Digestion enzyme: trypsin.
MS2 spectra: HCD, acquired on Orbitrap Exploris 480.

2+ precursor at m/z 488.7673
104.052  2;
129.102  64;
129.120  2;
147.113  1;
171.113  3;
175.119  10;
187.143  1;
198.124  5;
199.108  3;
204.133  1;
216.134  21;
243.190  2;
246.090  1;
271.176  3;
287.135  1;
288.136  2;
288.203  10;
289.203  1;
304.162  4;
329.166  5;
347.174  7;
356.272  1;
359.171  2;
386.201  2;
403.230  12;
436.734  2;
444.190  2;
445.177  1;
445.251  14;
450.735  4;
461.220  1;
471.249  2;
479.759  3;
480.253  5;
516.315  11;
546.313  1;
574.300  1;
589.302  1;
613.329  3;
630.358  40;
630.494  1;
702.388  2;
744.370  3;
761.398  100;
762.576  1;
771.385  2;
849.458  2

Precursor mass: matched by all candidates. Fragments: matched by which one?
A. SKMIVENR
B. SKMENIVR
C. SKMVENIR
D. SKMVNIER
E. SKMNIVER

E fits best. Matches among the b and y ions: 6 for A, 6 for B, 7 for C, 7 for D and 11 for E.

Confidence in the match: 0.99
Marked peaks: 761.40 y6, 630.36 y5, 216.13 b2, 445.25 y7++, 403.23 y3, 516.32 y4, 175.12 y1, 347.17 b3, 198.12 b2-H2O, 480.25 precursor-NH3++, 329.17 b3-H2O, 304.16 y2, 613.33 y5-NH3, 479.76 precursor-H2O++, 199.11 b2-NH3, 744.37 y6-NH3, 386.20 y3-NH3, 436.73 y7-NH3++, 444.19 b4-NH3, 104.05 immonium M, 246.09 int. MN, 461.22 b4, 574.30 b5, 287.14 y2-NH3